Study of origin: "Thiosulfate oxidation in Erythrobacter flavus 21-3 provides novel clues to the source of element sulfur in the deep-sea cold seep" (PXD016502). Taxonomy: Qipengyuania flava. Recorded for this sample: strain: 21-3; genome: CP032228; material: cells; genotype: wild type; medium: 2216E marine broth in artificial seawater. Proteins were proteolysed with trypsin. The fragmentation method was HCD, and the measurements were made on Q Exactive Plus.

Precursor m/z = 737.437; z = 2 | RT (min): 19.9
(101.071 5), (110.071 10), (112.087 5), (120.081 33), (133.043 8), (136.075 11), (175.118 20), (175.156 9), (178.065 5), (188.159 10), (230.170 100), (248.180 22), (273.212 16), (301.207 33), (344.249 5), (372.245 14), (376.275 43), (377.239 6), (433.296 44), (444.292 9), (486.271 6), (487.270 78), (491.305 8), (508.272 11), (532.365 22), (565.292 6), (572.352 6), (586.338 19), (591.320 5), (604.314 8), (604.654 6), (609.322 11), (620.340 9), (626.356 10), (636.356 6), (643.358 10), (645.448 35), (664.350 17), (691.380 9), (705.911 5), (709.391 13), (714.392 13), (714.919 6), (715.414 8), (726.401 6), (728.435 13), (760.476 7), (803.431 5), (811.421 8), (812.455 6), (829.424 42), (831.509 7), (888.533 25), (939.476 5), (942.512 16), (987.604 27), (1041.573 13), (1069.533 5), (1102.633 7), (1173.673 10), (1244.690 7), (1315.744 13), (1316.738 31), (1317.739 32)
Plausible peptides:
* (+229.16)-AADVGADLVGK(+229.16), probability 0.99
Mods: a TMT 6/10/11-plex tag on the N-terminus and a TMT 6/10/11-plex tag on K11; Chemical formula: C59[13C]8H114N14[15N]2O20; Backbone bonds with an ion: 10 of 10; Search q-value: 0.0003; Species: Qipengyuania flava; Precursor neutral mass: 1472.859 Da; Order not fixed by the main ion series: none
Assigned peaks:
  230.170 cleaved tag
  273.212 a1
  301.207 b1
  344.249 a2
  372.245 b2
  376.275 y1
  433.296 y2
  487.270 b3
  532.365 y3
  586.338 b4
  643.358 b5
  645.448 y4
  714.392 b6
  728.435 precursor-H2O^2
  760.476 y5
  829.424 b7
  831.509 y6
  888.533 y7
  942.512 b8
  987.604 y8
  1041.573 b9
  1102.633 y9
  1173.673 y10